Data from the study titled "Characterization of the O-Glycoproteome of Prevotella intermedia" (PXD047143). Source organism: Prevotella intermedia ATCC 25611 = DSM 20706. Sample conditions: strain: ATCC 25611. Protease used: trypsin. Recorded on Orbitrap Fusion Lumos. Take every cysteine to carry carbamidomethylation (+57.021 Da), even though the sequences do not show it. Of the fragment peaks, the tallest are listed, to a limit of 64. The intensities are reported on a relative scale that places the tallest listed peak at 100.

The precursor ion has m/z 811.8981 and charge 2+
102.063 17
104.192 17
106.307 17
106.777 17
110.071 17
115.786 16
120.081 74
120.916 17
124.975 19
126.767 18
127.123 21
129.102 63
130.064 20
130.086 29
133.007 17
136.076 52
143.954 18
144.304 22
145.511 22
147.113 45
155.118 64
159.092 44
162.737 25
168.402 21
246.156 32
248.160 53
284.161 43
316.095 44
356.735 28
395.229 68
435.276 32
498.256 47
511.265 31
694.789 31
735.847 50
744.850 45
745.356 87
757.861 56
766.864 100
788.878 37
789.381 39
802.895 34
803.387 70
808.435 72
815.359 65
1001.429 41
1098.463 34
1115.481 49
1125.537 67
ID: (+26.02)-KEDVMADWNIFTK (prob. 55%)
Annotated peaks: {"imm(F)": 120.08, "a1": 127.12, "y1-18": 129.10, "y1-17": 130.09, "y1": 147.11, "b1": 155.12, "imm(W)": 159.09, "y2": 248.16, "b2": 284.16, "y3": 395.23, "b4": 498.26, "precursor-18^2": 802.90, "precursor-17^2": 803.39, "y6": 808.44, "b7": 815.36, "b8": 1001.43, "b9-17": 1098.46, "b9": 1115.48, "y9": 1125.54}